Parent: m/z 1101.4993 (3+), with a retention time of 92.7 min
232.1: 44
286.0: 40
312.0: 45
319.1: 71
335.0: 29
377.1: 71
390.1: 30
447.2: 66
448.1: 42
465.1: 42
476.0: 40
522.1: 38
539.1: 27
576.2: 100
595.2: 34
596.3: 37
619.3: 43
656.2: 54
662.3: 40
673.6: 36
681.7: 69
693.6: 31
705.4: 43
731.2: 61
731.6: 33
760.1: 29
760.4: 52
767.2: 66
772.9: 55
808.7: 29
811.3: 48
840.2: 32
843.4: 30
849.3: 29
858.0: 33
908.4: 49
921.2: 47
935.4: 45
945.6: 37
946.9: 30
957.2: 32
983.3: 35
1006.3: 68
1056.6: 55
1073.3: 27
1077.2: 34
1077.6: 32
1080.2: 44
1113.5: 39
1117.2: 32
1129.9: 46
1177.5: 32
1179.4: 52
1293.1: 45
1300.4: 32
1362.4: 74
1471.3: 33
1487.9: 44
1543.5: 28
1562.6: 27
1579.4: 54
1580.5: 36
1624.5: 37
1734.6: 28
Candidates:
1. SGPYSM(ox)QPAAAGNNVYVSSNNGNVM(ox)ALEGASGR 90%
Modified residues: oxidation on M6 and oxidation on M25
Molecular formula: C135H212N42O51S2
Calculated monoisotopic mass: 3301.4728 Da
Precursor mass error: +1.0 ppm
Share of listed intensity explained: 30%
Bond coverage: 13 of 32
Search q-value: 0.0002
Fragment assignments: y2 232.1; y3 319.1; y4 390.1; y5 447.2; y6 576.2; y8 760.4; y12 1177.5; y17^2 840.2; y18^2 921.2; y22^2 1113.5; b7 767.2; b9 935.4; b11 1077.2; b11^2 539.1; b14 1362.4; b16 1624.5; y16-NH3 1562.6

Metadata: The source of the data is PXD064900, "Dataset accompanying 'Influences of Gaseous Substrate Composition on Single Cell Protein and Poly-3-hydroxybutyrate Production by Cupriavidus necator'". Derived from Cupriavidus necator H16. Experimental condition: strain: H16 (ATCC 17699); material: cell pellet; medium: defined minimal medium DSM 55 modified. Protease: trypsin. Instrument for these spectra: Orbitrap Fusion Lumos. Fragments were measured at unit resolution, so match them within 0.5 m/z.